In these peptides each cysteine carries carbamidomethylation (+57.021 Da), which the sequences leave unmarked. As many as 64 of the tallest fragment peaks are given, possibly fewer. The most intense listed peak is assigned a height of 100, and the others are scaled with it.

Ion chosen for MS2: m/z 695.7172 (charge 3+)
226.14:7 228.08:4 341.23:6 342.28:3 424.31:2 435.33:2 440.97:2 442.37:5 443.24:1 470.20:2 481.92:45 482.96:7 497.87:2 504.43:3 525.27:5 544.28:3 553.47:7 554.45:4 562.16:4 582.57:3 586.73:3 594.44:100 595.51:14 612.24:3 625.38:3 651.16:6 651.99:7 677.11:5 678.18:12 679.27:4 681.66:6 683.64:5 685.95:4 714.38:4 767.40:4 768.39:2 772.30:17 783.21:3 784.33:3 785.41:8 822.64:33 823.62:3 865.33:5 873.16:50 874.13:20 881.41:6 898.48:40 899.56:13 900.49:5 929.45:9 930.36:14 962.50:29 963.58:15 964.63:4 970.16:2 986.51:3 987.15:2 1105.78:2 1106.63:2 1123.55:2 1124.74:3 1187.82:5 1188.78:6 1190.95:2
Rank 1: (carb)-ALLTTNQLPQPDVFPLFK (80%); else another sequence or form (20%)
Precursor neutral mass: 2084.130 Da
Ions assigned: 594.44 y10^2+, 873.16 y15^2+, 481.92 y8^2+, 898.48 b8, 822.64 y14^2+, 962.50 y8, 772.30 y13^2+, 963.58 y8 13C, 899.56 b8 13C, 929.45 y16^2+, 785.41 b7, 341.23 b3, 442.37 b4, 525.27 b5-18, 228.08 b2, 767.40 b7-18, 504.43 y4, 1123.55 b10, 443.24 b4 13C

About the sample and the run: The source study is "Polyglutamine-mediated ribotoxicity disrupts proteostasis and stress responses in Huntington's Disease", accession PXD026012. The study's record names Homo sapiens and Mus musculus. Sample details: method: CID, ion trap MS/MS peak list (MaxQuant). For digestion, trypsin was used. The fragment scans are low resolution (about ±0.5 m/z).